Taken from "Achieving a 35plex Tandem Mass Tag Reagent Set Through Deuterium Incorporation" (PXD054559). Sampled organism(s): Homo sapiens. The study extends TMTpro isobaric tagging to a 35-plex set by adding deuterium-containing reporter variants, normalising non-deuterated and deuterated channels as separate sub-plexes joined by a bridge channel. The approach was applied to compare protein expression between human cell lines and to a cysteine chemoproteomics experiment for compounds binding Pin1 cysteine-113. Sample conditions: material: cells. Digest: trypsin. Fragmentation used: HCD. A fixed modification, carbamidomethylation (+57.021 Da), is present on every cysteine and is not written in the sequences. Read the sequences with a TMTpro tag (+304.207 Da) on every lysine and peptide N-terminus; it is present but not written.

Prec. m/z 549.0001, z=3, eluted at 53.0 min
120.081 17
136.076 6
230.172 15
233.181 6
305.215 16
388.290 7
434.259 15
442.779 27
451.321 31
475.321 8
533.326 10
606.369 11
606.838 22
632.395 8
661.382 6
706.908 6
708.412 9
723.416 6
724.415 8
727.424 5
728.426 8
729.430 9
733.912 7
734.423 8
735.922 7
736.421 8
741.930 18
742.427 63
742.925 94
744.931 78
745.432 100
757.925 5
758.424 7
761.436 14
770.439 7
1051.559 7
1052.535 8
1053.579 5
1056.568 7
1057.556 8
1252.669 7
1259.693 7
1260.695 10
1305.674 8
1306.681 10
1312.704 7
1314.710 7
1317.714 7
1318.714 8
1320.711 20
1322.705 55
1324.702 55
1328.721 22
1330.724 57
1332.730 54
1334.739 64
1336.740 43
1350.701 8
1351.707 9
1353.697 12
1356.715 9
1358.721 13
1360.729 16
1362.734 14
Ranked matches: no reliable match
Precursor neutral mass: 1643.978 Da